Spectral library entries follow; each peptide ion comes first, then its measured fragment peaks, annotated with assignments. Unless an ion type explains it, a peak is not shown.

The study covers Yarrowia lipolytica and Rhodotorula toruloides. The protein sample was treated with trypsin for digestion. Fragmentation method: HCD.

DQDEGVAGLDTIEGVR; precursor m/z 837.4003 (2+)
'175.119','0.068' [y1] / '226.082','0.035' [b2-18] / '244.093','0.151' [b2] / '245.078','0.037' [internal-DE] / '302.100','0.057' [internal-DEG] / '331.209','0.074' [y3] / '342.093','0.064' [b3-17] / '359.120','0.108' [b3] / '460.250','0.035' [y4] / '471.132','0.032' [b4-17]
'488.163','0.056' [b4] / '545.185','0.069' [b5] / '573.337','0.037' [y5] / '616.257','0.073' [a6] / '626.241','0.067' [b6-18] / '644.255','0.076' [b6] / '674.387','0.080' [y6] / '697.284','0.032' [b7-18] / '715.296','0.036' [b7] / '789.412','0.192' [y7]
'828.396','0.053' [prec-18^2+] / '902.498','0.077' [y8] / '959.518','0.595' [y9] / '1030.556','1.000' [y10] / '1129.623','0.104' [y11] / '1186.646','0.331' [y12] / '1430.719','0.161' [y14]
Probability: 99%

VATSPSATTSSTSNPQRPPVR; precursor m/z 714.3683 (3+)
'143.117','0.065' [a2] / '157.096','0.013' [internal-SP-28] / '161.092','0.015' [internal-TS-28] / '171.076','0.034' [internal-TS-18] / '171.112','0.083' [b2] / '173.092','0.012' [internal-AT] / '175.118','0.018' [y1] / '185.091','0.016' [internal-SP] / '189.086','0.011' [internal-TS] / '254.149','0.025' [b3-18]
'272.160','0.037' [b3] / '341.181','0.066' [b4-18] / '468.293','0.025' [y4] / '576.316','0.013' [y10^2+] / '619.828','0.018' [y11^2+] / '623.985','0.044' [y18^3+] / '663.349','0.053' [y12^2+] / '708.365','0.104' [prec-18^3+] / '764.398','0.161' [y14^2+] / '799.916','0.114' [y15^2+]
'832.474','0.013' [y7-17] / '834.419','0.017' [y16-18^2+] / '843.432','0.149' [y16^2+] / '882.953','0.038' [y17-18^2+] / '891.958','1.000' [y17^2+] / '926.474','0.015' [y18-18^2+] / '935.473','0.250' [y18^2+] / '976.988','0.018' [y19-18^2+] / '985.996','0.383' [y19^2+] / '1021.514','0.114' [y20^2+]
Probability: 99%

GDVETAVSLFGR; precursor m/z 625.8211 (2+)
'175.118','0.082' [y1] / '232.139','0.175' [y2] / '244.129','0.070' [a3] / '272.123','0.189' [b3] / '379.208','0.146' [y3] / '401.163','0.061' [b4] / '484.207','0.059' [b5-18] / '492.293','0.195' [y4] / '502.215','0.063' [b5] / '530.796','0.056' [y10-18^2+]
'555.237','0.148' [b6-18] / '573.251','0.155' [b6] / '579.323','0.844' [y5] / '616.819','0.198' [prec-18^2+] / '678.393','0.851' [y6] / '749.428','0.656' [y7] / '850.476','1.000' [y8] / '961.502','0.105' [y9-18] / '979.518','0.507' [y9]
Probability: 98%

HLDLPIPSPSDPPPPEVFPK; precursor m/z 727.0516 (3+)
'110.070','0.055' [H immonium] / '120.080','0.061' [F immonium] / '157.096','0.050' [internal-PS-28] / '185.091','0.100' [internal-PS] / '244.164','0.091' [y2] / '251.149','0.072' [b2] / '282.107','0.058' [internal-PSD-18] / '300.118','0.262' [internal-PSD] / '348.165','0.037' [b3-18] / '366.177','0.059' [b3]
'369.177','0.028' [internal-PSPS] / '407.227','0.096' [y7^2+] / '455.755','0.240' [y8^2+] / '479.261','0.254' [b4] / '484.203','0.321' [internal-PSPSD] / '504.281','0.905' [y9^2+] / '576.313','0.112' [b5] / '581.257','0.037' [internal-PSPSDP] / '653.837','0.316' [y12^2+] / '661.403','0.103' [a6]
'689.397','0.910' [b6] / '716.395','0.039' [y6] / '736.875','0.094' [y14-18^2+] / '745.877','0.127' [y14^2+] / '813.449','0.259' [y7] / '855.471','0.129' [b8-18] / '873.481','0.282' [b8] / '910.501','0.459' [y8] / '1007.554','1.000' [y9] / '1057.568','0.057' [b10]
'1122.577','0.071' [y10] / '1154.579','0.041' [b11-18] / '1172.592','0.344' [b11] / '1209.609','0.049' [y11] / '1306.664','0.089' [y12]
Probability: 99%

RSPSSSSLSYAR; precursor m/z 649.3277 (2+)
'112.086','0.036' [R-17 immonium] / '136.075','0.148' [Y immonium] / '157.108','0.181' [y1-18] / '158.092','0.096' [y1-17] / '175.118','0.330' [y1] / '227.113','0.096' [b2-17] / '229.129','0.085' [y2-17] / '244.139','0.131' [b2] / '517.749','0.049' [b10-18^2+] / '527.762','0.047' [y10^2+]
'571.270','0.048' [y11^2+] / '640.321','0.547' [prec-18^2+] / '640.815','1.000' [prec-17^2+] / '689.316','0.058' [b7] / '802.402','0.055' [b8] / '870.428','0.056' [y8] / '871.428','0.081' [b9-18] / '889.438','0.144' [b9] / '957.469','0.041' [y9] / '1024.506','0.062' [a10]
'1052.496','0.133' [b10] / '1054.515','0.370' [y10] / '1095.540','0.127' [a11] / '1123.531','0.291' [b11] / '1141.545','0.316' [y11]
Probability: 99%